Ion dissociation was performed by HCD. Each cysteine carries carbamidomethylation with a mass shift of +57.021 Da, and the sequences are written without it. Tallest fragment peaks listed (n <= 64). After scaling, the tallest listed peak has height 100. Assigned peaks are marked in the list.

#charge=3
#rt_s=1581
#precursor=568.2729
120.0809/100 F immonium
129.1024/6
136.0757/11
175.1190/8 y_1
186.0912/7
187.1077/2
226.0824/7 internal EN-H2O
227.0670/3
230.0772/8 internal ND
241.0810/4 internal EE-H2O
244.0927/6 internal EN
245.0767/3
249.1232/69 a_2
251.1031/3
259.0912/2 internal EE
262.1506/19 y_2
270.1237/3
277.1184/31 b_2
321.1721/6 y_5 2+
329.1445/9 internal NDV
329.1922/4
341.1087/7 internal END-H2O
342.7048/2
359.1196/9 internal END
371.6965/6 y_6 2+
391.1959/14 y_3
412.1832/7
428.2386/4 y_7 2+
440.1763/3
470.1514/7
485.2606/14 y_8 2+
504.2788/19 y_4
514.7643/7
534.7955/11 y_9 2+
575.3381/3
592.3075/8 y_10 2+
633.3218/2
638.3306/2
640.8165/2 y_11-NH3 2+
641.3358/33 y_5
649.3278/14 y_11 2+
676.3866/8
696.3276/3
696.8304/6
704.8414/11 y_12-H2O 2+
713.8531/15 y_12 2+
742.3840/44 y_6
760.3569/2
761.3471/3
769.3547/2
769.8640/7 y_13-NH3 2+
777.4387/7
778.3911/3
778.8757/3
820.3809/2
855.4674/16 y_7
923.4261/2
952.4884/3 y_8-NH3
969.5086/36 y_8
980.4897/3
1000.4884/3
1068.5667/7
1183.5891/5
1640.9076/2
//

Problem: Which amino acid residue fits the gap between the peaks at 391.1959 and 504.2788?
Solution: A difference of 113.0829 is observed; it matches leucine or isoleucine (L/I), residue mass 113.0841.

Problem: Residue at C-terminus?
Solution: Arginine (R)

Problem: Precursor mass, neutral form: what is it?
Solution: 1701.797 Da [(m/z − 1.00728) × 3].

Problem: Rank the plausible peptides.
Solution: FEENDVNLTHIESR (prob. 99%)

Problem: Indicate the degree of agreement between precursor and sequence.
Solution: A theoretical m/z of 568.2726 puts the error at +0.6 ppm.

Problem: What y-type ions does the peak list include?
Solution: y1, y2, y3, y4, y5, y6, y7, y8, y9, y10, y11 and y12.

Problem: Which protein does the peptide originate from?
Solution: Phenylalanine-4-hydroxylase (PAH, P00439), residues 55 to 68.